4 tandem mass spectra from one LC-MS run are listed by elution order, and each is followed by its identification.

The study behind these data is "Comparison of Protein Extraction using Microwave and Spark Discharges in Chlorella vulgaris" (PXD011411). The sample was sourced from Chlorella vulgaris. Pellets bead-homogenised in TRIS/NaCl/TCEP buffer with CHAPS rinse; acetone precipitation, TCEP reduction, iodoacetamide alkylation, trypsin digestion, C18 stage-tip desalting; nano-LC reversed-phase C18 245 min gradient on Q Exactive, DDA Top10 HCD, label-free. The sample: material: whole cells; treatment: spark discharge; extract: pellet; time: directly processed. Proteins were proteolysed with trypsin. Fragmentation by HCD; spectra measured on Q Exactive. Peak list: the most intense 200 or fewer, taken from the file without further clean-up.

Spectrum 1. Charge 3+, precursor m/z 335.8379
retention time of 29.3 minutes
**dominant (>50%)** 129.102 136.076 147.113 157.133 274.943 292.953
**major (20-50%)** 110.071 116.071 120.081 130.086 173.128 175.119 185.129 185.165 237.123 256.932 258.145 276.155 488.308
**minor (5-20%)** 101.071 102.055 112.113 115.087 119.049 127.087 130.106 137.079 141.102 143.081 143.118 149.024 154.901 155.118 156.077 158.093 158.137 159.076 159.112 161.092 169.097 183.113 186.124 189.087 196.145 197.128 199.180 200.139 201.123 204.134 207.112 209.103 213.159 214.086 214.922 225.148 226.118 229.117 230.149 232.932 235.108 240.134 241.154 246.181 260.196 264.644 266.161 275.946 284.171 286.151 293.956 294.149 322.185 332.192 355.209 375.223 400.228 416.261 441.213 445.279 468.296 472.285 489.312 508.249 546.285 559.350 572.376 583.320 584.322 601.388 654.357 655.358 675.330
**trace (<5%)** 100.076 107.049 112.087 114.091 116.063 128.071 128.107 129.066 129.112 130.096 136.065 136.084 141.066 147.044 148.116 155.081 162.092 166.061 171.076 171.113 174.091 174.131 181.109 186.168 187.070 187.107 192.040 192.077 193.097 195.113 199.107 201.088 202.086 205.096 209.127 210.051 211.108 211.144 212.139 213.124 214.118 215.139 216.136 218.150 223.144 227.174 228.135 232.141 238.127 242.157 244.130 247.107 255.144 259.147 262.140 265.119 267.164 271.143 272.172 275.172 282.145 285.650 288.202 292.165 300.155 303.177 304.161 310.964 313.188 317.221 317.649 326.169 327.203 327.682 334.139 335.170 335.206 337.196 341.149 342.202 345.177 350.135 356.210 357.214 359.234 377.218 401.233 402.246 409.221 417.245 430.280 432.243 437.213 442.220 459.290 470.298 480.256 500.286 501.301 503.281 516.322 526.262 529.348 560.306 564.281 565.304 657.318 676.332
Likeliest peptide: STYADIAHK
Confidence: almost certain
Elemental formula: C44H68N12O15; Calculated mass: 1004.4927 Da; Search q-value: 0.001; From protein: ATP synthase subunit d, mitochondrial (D9Q98_000865, A0A9D4TZU9)
Interpreted peaks: 129.102 [y1-H2O] | 136.076 [immonium Y] | 147.113 [y1] | 130.086 [y1-NH3] | 110.071 [immonium H] | 654.357 [y6] | 583.320 [y5] | 161.092 [a2] | 284.171 [y2] | 355.209 [y3] | 266.161 [y2-H2O] | 655.358 [y6 iso1] | 468.296 [y4] | 137.079 [immonium Y iso1] | 322.185 [int(IAH)] | 189.087 [b2] | 584.322 [y5 iso1] | 350.135 [int(YAD)] | 300.155 [int(ADI)] | 334.139 [b3-H2O] | 327.682 [y6++] | 437.213 [int(DIAH)] | 356.210 [y3 iso1] | 337.196 [y3-H2O] | 148.116 [y1 iso1] | 292.165 [y5++] | 565.304 [y5-H2O] | 171.076 [b2-H2O] | 267.164 [y2-H2O iso1]

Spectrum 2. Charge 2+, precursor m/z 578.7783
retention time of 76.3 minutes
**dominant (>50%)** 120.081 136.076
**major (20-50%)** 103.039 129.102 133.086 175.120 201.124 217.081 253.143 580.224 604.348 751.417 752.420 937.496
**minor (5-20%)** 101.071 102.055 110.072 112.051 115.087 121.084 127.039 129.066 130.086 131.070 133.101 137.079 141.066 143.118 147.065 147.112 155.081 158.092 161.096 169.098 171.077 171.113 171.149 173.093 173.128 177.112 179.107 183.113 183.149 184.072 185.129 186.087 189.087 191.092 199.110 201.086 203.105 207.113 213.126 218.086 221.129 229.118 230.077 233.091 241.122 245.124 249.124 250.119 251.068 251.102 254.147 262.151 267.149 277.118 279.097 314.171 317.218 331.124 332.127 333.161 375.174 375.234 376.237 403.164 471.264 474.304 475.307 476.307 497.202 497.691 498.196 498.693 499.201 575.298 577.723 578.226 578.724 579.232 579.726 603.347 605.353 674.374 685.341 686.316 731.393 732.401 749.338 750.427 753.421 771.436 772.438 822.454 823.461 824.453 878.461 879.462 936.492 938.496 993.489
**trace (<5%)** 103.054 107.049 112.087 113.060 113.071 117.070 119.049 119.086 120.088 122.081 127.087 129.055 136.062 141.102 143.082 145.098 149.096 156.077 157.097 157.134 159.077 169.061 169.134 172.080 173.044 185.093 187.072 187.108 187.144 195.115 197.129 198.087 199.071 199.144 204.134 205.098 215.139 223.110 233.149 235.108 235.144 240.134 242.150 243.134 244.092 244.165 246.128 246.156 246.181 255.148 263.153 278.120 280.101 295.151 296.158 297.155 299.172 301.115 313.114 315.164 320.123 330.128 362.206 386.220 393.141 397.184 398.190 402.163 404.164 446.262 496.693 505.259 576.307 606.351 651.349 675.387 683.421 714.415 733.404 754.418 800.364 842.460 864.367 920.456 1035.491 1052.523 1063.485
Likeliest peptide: YDFGVEEAVK
Confidence: almost certain
Elemental formula: C53H77N11O18; Calculated mass: 1155.5448 Da; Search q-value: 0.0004; From protein: Ribosomal protein/NADH dehydrogenase domain-containing protein (D9Q98_009667, A0A9D4YSB5)
Interpreted peaks: 120.081 [immonium F] | 136.076 [immonium Y] | 129.102 [y1-H2O] | 147.112 [y1] | 251.102 [a2] | 279.097 [b2] | 130.086 [y1-NH3] | 731.393 [y7] | 878.461 [y8] | 121.084 [immonium F iso1] | 102.055 [immonium E] | 879.462 [y8 iso1] | 575.298 [y5] | 674.374 [y6] | 732.401 [y7 iso1] | 137.079 [immonium Y iso1] | 317.218 [y3] | 993.489 [y9] | 280.101 [b2 iso1] | 246.181 [y2] | 446.262 [y4] | 320.123 [int(DFG)] | 330.128 [int(EEA)] | 576.307 [y5 iso1] | 733.404 [y7 iso2]

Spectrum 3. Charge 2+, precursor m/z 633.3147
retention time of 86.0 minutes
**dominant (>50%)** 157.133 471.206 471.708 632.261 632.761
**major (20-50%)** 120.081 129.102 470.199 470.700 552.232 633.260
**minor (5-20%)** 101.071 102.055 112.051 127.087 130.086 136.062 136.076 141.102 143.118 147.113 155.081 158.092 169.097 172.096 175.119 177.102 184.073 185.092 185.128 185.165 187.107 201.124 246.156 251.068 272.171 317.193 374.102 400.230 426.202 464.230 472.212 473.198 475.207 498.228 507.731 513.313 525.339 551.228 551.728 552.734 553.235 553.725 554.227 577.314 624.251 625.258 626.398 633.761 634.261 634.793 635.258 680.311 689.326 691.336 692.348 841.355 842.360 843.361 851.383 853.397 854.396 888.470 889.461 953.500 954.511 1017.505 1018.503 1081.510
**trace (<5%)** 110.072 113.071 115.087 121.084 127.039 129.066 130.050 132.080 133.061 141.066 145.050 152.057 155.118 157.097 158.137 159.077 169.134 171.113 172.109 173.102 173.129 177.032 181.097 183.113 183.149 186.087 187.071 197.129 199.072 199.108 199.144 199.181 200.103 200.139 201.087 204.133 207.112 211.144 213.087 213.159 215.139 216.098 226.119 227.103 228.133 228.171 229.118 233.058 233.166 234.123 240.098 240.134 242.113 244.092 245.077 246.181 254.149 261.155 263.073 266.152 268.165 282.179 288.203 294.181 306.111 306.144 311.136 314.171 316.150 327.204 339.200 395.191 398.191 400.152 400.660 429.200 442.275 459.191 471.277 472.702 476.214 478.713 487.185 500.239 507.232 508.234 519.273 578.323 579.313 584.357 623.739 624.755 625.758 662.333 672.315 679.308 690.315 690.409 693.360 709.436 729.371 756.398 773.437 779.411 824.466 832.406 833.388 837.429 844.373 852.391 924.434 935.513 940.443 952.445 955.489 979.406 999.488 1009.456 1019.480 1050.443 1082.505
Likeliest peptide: AIEDM[+15.9949]ILM[+15.9949]AAR
Confidence: almost certain
Elemental formula: C52H92N14O18S2; Calculated mass: 1264.6155 Da; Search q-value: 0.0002; From protein: Uncharacterized protein (D9Q98_001838, A0A9D4Z035)
Interpreted peaks: 157.133 [a2] | 185.128 [b2] | 175.119 [y1] | 577.314 [y5] | 102.055 [immonium E] | 689.326 [b6] | 1017.505 [y9-CH4SO] | 513.313 [y5-CH4SO] | 464.230 [y4] | 1081.510 [y9] | 1018.503 [y9-CH4SO iso1] | 317.193 [y3] | 158.092 [y1-NH3] | 400.230 [y4-CH4SO] | 246.156 [y2] | 626.398 [y6-CH4SO] | 690.409 [y6] | 158.137 [a2 iso1] | 314.171 [b3] | 1082.505 [y9 iso1] | 773.437 [y7-CH4SO] | 578.323 [y5 iso1] | 429.200 [b4] | 952.445 [y8] | 837.429 [y7]

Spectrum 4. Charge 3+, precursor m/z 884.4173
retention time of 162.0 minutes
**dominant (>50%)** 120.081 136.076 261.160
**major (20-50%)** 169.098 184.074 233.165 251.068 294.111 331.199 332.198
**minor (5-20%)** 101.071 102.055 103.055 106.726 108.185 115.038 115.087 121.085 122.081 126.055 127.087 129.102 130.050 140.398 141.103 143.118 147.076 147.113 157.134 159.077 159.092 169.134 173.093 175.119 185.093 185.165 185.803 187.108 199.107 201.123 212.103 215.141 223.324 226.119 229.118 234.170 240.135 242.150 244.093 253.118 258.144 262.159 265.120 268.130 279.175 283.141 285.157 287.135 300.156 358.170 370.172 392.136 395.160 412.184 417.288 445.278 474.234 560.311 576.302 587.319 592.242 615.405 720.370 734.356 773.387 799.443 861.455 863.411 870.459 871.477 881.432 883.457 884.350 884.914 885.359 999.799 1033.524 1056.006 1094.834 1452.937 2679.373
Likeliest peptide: FLALDPAAAYITGQTYAIDGGM[+15.9949]TM[+15.9949]Q
Confidence: highly likely
Elemental formula: C117H179N27O39S2; Calculated mass: 2650.2295 Da; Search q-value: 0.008; From protein: 3-oxoacyl-[acyl-carrier-protein] reductase (D9Q98_007446, A0A9D4YVL8)
Interpreted peaks: 120.081 [immonium F] | 136.076 [immonium Y] | 261.160 [b2] | 332.198 [b3] | 233.165 [a2] | 294.111 [y2] | 101.071 [immonium Q] | 240.135 [int(PAA)] | 395.160 [y3] | 587.319 [int(PAAAYI)] | 474.234 [int(PAAAY)] | 870.459 [b9] | 130.050 [y1-NH3] | 1033.524 [b10] | 560.311 [b5] | 445.278 [b4] | 592.242 [y6-CH4SO] | 147.076 [y1] | 287.135 [int(TGQ)] | 234.170 [a2 iso1] | 121.085 [immonium F iso1] | 799.443 [b8] | 300.156 [int(ALD)] | 417.288 [a4]